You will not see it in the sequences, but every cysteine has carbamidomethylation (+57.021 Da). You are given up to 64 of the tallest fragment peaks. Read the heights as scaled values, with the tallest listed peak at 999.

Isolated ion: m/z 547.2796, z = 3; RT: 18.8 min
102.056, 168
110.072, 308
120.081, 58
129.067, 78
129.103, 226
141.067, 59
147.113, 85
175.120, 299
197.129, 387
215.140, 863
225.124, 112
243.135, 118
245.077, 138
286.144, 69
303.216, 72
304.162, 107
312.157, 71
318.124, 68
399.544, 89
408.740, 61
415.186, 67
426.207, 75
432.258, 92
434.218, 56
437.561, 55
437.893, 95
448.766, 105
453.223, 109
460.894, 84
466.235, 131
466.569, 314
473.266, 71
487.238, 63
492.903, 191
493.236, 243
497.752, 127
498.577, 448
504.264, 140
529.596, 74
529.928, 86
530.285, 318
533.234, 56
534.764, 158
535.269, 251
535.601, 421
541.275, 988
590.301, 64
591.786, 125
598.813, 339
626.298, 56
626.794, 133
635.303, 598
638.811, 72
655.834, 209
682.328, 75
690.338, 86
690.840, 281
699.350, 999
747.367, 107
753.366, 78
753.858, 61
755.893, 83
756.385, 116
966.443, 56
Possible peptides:
* ELSNHNERVEERK, 99%
Mods: none
Monoisotopic mass: 1638.8074 Da
Backbone bonds with an ion: 10 of 12
Observed mass: 1638.817 Da
Residues whose order the peaks leave open: R8-E10
Fragment assignments: 699.35 -> y(11)++; 541.28 -> p-H2O+++; 215.14 -> a(2); 598.81 -> y(9)++; 530.29 -> y(8)++; 466.57 -> y(11)+++; 110.07 -> immonium H; 690.84 -> y(11)-NH3++; 129.10 -> y(1)-H2O; 655.83 -> y(10)++; 102.06 -> a(1); 504.26 -> y(12)+++; 243.14 -> b(2); 225.12 -> b(2)-H2O; 747.37 -> b(12)++; 432.26 -> y(3); 690.34 -> y(11)-H2O++; 147.11 -> y(1); 755.89 -> y(12)++; 303.22 -> y(2); 473.27 -> y(7)++; 312.16 -> b(3)-H2O; 590.30 -> y(9)-NH3++; 408.74 -> y(6)++; 437.56 -> y(10)+++

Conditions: Sample from Homo sapiens. Recorded for this sample: material: cell line; strain: A2780. Peptides were produced with trypsin as the protease. The experiment used HCD for fragmentation.